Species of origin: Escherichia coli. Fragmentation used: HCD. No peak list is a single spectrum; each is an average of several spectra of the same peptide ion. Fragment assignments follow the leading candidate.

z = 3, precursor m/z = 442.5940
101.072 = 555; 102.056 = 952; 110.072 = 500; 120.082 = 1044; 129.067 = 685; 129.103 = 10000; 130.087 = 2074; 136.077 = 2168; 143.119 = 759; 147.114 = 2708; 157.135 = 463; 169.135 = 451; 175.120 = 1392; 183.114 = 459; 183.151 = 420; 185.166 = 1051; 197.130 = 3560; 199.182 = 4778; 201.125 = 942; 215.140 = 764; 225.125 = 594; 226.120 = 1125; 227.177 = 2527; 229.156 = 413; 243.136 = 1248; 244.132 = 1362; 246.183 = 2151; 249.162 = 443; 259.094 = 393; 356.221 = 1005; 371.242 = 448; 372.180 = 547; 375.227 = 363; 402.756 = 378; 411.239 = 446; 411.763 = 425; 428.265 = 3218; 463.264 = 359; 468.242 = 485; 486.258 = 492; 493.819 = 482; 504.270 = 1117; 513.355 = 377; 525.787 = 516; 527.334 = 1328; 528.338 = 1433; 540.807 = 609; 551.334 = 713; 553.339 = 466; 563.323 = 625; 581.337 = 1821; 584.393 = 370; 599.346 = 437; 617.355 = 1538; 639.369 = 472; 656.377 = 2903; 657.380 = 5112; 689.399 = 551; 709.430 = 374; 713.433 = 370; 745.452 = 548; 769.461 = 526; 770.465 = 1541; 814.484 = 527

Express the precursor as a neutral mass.
Result 1324.760 Da; calc: (m/z − 1.00728) × 3.

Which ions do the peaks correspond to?
129.10 is y1-H2O | 197.13 is a2 | 147.11 is y1 | 246.18 is y2 | 130.09 is y1-NH3 | 581.34 is b5 | 617.36 is y5 | 504.27 is y4 | 102.06 is imm E | 551.33 is y9²⁺ | 563.32 is b5-H2O | 540.81 is b9²⁺ | 225.13 is b2 | 745.45 is y6 | 372.18 is int. LEE | 486.26 is y4-H2O | 493.82 is y8²⁺ | 553.34 is a5 | 599.35 is y5-H2O | 411.76 is b7²⁺ | 229.16 is y2-NH3 | 402.76 is b7-H2O²⁺ | 709.43 is b6 | 375.23 is y3

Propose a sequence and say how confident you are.
* Q[-17.0265]IDKIKLEEVK (99%)